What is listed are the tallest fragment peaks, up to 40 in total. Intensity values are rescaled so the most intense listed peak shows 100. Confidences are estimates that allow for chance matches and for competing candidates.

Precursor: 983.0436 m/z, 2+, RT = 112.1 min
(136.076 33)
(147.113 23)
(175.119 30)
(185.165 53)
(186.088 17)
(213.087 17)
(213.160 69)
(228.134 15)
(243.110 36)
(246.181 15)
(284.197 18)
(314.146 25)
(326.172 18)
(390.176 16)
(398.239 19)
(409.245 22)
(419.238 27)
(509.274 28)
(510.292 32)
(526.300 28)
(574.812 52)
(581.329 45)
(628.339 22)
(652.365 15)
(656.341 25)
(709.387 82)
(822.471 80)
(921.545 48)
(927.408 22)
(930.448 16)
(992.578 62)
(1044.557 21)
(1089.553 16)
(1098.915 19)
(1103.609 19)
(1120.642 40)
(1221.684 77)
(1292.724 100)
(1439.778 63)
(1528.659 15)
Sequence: VLANQFATQAVLGAATYVK (firm)
Precursor error: -0.2 ppm | Cleavages seen: 17 of 18 | Precursor neutral mass: 1964.073 Da | Order not shown by the fragments: V1-L2
Fragment ions: y(13) (1292.724) | y(7) (709.387) | y(8) (822.471) | y(12) (1221.684) | b(2) (213.160) | y(14) (1439.778) | y(10) (992.578) | a(2) (185.165) | y(9) (921.545) | y(5) (581.329) | y(11) (1120.642) | NQ internal (243.110) | immonium Y (136.076) | y(4) (510.292) | b(5)-NH3 (509.274) | b(5) (526.300) | ANQ internal (314.146) | b(6)-NH3 (656.341) | y(1) (147.113) | y(3) (409.245) | y(11)-NH3 (1103.609) | b(4) (398.239) | b(3) (284.197) | AN internal (186.088) | NQF internal (390.176) | y(6) (652.365) | y(2) (246.181)

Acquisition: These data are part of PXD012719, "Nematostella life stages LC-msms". The sample under study is from Nematostella vectensis. The sample was digested using trypsin. The instrument in this experiment was Q Exactive; ions were fragmented by HCD.